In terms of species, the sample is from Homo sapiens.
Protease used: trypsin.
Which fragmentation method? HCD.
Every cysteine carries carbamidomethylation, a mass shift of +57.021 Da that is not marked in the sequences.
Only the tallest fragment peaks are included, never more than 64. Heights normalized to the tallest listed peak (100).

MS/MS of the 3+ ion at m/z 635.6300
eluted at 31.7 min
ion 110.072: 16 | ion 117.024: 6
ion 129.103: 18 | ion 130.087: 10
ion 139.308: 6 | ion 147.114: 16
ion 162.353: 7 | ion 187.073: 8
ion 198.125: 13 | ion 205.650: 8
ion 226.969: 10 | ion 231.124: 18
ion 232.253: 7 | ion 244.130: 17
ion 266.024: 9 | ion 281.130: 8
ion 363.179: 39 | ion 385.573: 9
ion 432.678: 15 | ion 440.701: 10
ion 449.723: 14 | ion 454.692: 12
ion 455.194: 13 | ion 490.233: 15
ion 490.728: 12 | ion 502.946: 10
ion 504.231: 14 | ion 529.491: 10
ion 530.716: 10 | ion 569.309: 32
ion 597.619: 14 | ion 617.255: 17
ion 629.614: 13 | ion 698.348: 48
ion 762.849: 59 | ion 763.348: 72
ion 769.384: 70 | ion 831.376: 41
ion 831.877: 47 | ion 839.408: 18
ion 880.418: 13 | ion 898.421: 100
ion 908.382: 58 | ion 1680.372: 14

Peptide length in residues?
17 residues long.

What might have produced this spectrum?
N(deam)KHPDEDAVEAEGHEVK
Match confidence: 99%

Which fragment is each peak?
y8+ 898.421
y14++ isotope 763.348
y7+ 769.384
y14++ 762.849
b8+ 908.382
y6+ 698.348
y15++ isotope 831.877
y15++ 831.376
b3-H2O+ 363.179
y5+ 569.309
y1-H2O+ 129.103
b2+ 244.130
y1+ 147.114
imm H 110.072
b9++ 504.231
y8++ 449.723
y8-H2O+ 880.418
b8++ isotope 455.194
precursor-H2O+++ 629.614
b8++ 454.692
y1-NH3+ 130.087
internal-DA 187.073

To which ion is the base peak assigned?
The m/z 898.421 peak is y8+, meaning the last 8 residues (EAEGHEVK), charge 1+.

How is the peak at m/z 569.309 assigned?
Peak at m/z 569.309, assigned y5+: the last 5 residues (GHEVK), charge 1+.

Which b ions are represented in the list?
b2, b8 and b9.